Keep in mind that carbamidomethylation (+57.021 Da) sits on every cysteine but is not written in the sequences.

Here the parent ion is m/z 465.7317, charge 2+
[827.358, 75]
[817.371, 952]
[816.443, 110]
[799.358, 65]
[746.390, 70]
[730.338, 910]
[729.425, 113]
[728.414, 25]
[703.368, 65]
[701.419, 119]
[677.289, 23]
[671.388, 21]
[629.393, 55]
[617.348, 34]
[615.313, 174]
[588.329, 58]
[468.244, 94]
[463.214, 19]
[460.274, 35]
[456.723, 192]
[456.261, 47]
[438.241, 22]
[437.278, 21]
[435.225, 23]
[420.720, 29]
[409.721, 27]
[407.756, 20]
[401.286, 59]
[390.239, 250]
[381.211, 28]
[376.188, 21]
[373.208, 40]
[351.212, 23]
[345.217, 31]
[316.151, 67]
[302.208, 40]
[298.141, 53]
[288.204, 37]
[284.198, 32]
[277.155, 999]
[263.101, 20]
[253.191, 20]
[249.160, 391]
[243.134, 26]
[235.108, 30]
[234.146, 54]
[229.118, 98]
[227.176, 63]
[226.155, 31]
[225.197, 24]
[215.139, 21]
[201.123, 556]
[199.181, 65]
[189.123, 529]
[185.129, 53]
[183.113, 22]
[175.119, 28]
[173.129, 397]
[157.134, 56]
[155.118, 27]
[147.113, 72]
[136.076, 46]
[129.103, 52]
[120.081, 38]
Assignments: y1 147.11, y2 234.15, y3 381.21, y4 468.24, y5 615.31, y6 730.34, y7 817.37, b2 201.12, b3 316.15, b4 463.21, y1-H2O 129.10, y7-H2O 799.36, b2-H2O 183.11, b3-H2O 298.14, a2 173.13, a4 435.23, precursor-H2O(2+) 456.72, int FS 235.11, int DF 263.10, imm F 120.08
Plausible peptides:
* LSDFSFSK, 0.99
Modifications: none
Theoretical neutral mass: 929.4494 Da

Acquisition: The sample: run type: standard. These are HCD spectra. Sample: chemically synthesised peptides.